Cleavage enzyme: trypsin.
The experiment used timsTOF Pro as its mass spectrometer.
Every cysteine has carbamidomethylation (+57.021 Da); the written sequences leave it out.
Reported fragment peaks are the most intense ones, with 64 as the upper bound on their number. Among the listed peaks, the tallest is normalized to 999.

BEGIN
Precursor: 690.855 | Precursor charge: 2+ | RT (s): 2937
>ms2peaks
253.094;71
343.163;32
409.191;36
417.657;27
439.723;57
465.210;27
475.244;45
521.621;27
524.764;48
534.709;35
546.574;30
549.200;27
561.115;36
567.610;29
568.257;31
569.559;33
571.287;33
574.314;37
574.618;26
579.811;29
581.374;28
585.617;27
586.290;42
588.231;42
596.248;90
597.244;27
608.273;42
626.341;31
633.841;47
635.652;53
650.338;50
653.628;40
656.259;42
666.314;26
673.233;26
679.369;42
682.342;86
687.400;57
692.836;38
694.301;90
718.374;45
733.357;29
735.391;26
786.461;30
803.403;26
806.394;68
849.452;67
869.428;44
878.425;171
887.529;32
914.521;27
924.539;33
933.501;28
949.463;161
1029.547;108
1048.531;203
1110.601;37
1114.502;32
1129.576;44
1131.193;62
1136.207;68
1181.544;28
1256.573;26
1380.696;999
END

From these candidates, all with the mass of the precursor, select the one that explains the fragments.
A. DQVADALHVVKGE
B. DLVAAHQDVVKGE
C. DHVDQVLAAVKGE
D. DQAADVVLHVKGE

(C)
How many b and y ions match? 4 for A, 4 for B, 11 for C and 3 for D.

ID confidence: 99%
Fragment matches:
  253.094 b2
  439.723 b8++
  475.244 b9++
  524.764 b10++
  574.314 y6
  579.811 b11-H2O++
  666.314 a6
  682.342 precursor-NH3++
  687.400 y7
  694.301 b6
  786.461 y8
  878.425 b8
  914.521 y9
  949.463 b9
  1029.547 y10
  1048.531 b10
  1110.601 y11-H2O
  1380.696 precursor